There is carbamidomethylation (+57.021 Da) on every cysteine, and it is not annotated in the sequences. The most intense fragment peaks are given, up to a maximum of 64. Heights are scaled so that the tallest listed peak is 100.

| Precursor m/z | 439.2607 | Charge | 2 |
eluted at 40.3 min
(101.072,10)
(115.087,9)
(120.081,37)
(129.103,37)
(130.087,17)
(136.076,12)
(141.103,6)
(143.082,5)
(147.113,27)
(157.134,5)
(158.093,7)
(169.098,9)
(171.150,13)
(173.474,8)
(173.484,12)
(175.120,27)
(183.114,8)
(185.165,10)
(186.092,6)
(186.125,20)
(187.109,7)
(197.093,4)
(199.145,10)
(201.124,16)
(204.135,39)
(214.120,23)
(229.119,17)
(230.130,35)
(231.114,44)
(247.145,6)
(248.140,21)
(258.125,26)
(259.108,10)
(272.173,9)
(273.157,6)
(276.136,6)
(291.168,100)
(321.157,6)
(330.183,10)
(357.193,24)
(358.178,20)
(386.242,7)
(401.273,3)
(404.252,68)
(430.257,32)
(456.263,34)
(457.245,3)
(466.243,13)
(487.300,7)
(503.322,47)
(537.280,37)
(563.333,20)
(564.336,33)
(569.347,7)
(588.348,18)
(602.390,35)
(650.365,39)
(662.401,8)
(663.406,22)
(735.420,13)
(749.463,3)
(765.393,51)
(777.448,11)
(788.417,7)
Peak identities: {"147.113": "y1 +K", "204.135": "y2 +G", "291.168": "y3 +S", "404.252": "y4 +I", "503.322": "y5 +V", "602.390": "y6 +V", "749.463": "y7 +F", "276.136": "b2 +QF", "129.103": "y1-18", "130.087": "y1-17", "186.125": "y2-18", "187.109": "y2-17", "273.157": "y3-18", "386.242": "y4-18", "258.125": "b2-18", "259.108": "b2-17", "357.193": "b3-18", "358.178": "b3-17", "456.263": "b4-18", "457.245": "b4-17", "569.347": "b5-18", "101.072": "a1", "248.140": "a2", "430.257": "p-18^2", "171.150": "int. VV-28", "183.114": "int. IS-18", "199.145": "int. VV", "201.124": "int. IS", "247.145": "int. FV", "120.081": "imm. F"}
Putative IDs:
  QFVVISGK: firm, 99%
Chemical formula: C41H68N10O11 | Theoretical neutral mass: 876.5069 Da | Precursor error: -0.1 ppm | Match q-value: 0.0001 | From protein: Iron-sulfur cluster-binding/ATPase domain protein (DVU_2103, Q72A94) | Organism: Nitratidesulfovibrio vulgaris | Measured neutral mass: 876.507 Da | Order not shown by the fragments: none

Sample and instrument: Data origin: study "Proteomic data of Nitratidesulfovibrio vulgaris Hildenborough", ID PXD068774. The sample originates from Nitratidesulfovibrio vulgaris str. Hildenborough. The sample: strain: Hildenborough DSM 644; material: whole cell pellet; treatment: no sulfamethoxazole; dose: 0 µM; medium: hydrogen, acetate, sulfate; time: day 31, late stationary phase; extract: tryptic digest of crude extract. Enzyme used for proteolysis: trypsin. Spectra were acquired by HCD fragmentation; the instrument was Orbitrap Fusion.